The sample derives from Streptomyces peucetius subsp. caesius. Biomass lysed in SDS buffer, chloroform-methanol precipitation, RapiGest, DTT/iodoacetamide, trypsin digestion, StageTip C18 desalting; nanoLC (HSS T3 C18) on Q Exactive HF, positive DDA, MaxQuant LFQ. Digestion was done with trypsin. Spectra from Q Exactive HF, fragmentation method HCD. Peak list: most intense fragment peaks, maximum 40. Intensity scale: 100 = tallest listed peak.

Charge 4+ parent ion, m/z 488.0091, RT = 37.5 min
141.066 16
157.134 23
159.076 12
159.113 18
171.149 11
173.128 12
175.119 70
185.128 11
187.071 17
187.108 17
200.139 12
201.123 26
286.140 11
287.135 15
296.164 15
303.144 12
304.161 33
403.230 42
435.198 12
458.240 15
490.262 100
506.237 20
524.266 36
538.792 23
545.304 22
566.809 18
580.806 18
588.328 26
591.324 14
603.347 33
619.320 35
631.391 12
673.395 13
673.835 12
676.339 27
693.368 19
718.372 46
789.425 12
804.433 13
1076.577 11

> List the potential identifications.
YRDALGKENIADLSVER
Match confidence: 99%
Lower-ranked matches: none

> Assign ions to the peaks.
157.134 int AL-CO | 159.076 int DA-CO | 159.113 int SV-CO | 173.128 int LS-CO | 175.119 y1 | 185.128 int AL | 187.071 int DA | 187.108 int SV | 201.123 int LS | 287.135 y2-NH3 | 303.144 b2-NH3 | 304.161 y2 | 403.230 y3 | 435.198 b3 | 458.240 b8-H2O++ | 490.262 y4 | 506.237 b4 | 524.266 b9++ | 580.806 b10++ | 591.324 a5 | 603.347 y5 | 619.320 b5 | 673.835 b12++ | 676.339 b6 | 718.372 y6 | 804.433 b7

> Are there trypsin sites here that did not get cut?
The sequence shows 2: after R2 and K7.

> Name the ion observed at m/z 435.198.
m/z 435.198 is assigned as b3, that is, the first 3 residues (YRD), charge 1+.

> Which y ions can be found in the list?
y1, y2, y3, y4, y5 and y6.